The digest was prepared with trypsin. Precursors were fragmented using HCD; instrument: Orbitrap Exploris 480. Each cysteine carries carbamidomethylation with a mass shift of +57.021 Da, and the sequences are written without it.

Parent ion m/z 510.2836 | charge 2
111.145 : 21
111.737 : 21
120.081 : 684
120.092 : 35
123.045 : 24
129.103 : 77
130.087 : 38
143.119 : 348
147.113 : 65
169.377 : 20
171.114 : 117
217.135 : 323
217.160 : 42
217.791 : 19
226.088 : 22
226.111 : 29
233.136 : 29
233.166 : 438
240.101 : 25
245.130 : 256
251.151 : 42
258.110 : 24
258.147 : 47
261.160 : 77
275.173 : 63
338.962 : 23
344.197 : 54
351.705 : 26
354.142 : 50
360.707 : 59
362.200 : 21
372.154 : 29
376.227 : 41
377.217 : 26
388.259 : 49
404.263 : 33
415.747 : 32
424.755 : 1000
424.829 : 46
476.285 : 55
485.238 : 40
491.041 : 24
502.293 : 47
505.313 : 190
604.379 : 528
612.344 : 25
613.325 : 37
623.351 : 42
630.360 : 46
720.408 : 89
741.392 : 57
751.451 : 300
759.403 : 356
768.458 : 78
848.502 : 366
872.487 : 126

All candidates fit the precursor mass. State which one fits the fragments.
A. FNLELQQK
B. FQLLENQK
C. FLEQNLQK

C
Matched ions (b and y): 3 for A, 4 for B and 7 for C.

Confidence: confident
Peak identities: [(120.081, "imm. F"), (129.103, "y1-H2O"), (130.087, "y1-NH3"), (147.113, "y1"), (233.166, "a2"), (258.147, "y2-NH3"), (261.160, "b2"), (275.173, "y2"), (354.142, "internal-EQN-H2O"), (372.154, "internal-EQN"), (388.259, "y3"), (485.238, "internal-LEQN"), (630.360, "y5"), (741.392, "y6-H2O"), (759.403, "y6"), (872.487, "y7")]
Apparently also in the isolation window: AVPFVTTRK, charge 2, m/z 509.81; its peaks: b2 171.114, y3 404.263, y4 505.313, y5 604.379, y6 751.451, y7 848.502